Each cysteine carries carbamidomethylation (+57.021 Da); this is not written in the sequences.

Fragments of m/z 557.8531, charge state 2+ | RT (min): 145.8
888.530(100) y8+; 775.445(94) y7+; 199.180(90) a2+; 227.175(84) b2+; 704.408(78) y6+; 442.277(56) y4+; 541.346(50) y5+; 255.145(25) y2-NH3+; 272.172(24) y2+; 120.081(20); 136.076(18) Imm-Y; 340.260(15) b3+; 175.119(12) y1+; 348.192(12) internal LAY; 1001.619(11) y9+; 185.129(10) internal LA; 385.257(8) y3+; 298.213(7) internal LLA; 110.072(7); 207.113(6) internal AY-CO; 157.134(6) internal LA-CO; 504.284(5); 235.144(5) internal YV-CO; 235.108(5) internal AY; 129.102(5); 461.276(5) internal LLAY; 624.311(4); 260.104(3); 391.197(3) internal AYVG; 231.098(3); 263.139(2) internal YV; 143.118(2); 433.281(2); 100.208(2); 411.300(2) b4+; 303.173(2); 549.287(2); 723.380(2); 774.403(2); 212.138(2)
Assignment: LLLAYVGIPR
P(correct): 0.99
Other possibilities: none
Formula: C54H91N13O12 | Calculated monoisotopic mass: 1113.6910 Da | Error: +0.6 ppm | Share of listed intensity explained: 92% | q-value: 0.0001 | Measured neutral mass: 1113.692 Da | Residues whose order the peaks leave open: none

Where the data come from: Peptides were generated by digestion with trypsin. What were the spectra measured on? Q Exactive.